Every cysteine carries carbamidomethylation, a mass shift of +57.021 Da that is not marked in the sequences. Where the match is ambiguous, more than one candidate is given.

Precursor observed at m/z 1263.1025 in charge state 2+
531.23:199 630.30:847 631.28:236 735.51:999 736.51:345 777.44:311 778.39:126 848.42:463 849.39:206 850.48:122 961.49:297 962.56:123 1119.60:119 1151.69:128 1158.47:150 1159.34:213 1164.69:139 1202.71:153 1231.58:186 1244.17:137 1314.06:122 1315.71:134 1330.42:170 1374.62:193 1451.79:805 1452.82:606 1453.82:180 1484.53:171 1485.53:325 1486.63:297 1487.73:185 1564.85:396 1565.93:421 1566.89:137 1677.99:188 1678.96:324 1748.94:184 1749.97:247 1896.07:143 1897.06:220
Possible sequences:
1) (ac)-MDQNVFALLGDDENADPHVLAAK: good, 90%
Modified residues: acetylation on the N-terminus
Elemental formula: C109H169N29O38S
Monoisotopic mass: 2524.1904 Da
Mass error: +0.0 ppm
Bonds covered: 9 of 22
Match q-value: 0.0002
Source protein: Hyaluronan/mRNA-binding protein domain-containing protein (CHLRE_09g393358v5, A8J087)
Position in protein: 1-23
Organism: Chlamydomonas reinhardtii
Stretches of unproven order: M1-N4, G10-D12, E13-A15, P17-K23
Assignments: 735.51 [y_7], 850.48 [y_8], 1164.69 [y_11], 1451.79 [y_14], 1564.85 [y_15], 1677.99 [y_16], 1748.94 [y_17], 1896.07 [y_18], 531.23 [b_4], 630.30 [b_5], 777.44 [b_6], 848.42 [b_7], 961.49 [b_8], 631.28 [b_5 M+1], 736.51 [y_7 M+1], 778.39 [b_6 M+1], 849.39 [b_7 M+1], 962.56 [b_8 M+1], 1452.82 [y_14 M+1], 1565.93 [y_15 M+1], 1749.97 [y_17 M+1]

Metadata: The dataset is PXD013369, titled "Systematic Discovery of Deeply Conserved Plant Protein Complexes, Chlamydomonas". Organism(s): Chlamydomonas reinhardtii. Conditions of this sample: run type: fraction series; strain: UTEX 2337 (cell wall-less); material: whole cells; extract: nuclear extract (CelLytic PN kit); method: size exclusion fractionation (BioSep-SEC-s4000), Orbitrap Fusion; fraction: 27. The digestion used trypsin. Fragment masses are of low resolution, good to about 0.5 m/z.